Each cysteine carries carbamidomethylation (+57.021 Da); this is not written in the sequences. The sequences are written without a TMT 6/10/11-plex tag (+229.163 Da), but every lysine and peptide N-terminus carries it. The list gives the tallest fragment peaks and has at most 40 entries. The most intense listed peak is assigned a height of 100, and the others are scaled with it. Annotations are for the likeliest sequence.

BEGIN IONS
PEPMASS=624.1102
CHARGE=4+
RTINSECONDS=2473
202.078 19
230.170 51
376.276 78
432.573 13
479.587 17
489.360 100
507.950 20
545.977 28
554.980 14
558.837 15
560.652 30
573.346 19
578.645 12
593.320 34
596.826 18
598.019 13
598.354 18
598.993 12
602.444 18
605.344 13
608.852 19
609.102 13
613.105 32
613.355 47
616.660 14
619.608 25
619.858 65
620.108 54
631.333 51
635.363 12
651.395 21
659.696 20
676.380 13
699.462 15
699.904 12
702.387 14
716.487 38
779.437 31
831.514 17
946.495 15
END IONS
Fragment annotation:
489.360: y2
376.276: y1
619.858: prec-NH3^4+
620.108: prec-NH3^4+ isotope
230.170: intact tag
716.487: y4
619.608: prec-H2O^4+
573.346: b3
602.444: y3
598.354: b7-H2O^2+
596.826: y8-NH3^2+
558.837: b6^2+
699.462: y4-NH3
946.495: b13^2+
702.387: b4
605.344: y8^2+
598.019: y12^3+
699.904: b9^2+
Match: LTEEGKPANIIDNILK with a calcium ion in place of two protons (+37.947 Da) (unlocalised) (confidence 0.90)
Source protein: Elongation factor Ts (tsf, A0A1Z3W582)

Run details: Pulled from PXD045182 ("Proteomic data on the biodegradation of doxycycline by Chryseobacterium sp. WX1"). The sample was prepared from Chryseobacterium sp. P567. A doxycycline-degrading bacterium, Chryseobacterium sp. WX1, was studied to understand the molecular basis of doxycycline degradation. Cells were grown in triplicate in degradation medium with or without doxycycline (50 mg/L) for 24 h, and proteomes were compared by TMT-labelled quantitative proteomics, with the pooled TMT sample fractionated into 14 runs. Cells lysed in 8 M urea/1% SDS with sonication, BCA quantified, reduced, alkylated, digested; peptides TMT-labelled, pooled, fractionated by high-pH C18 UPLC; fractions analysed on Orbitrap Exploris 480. Sample details: strain: WX1; material: cells; time: 24 h; medium: doxycycline degradation medium. Protease used: trypsin. Setup: Orbitrap Exploris 480, HCD.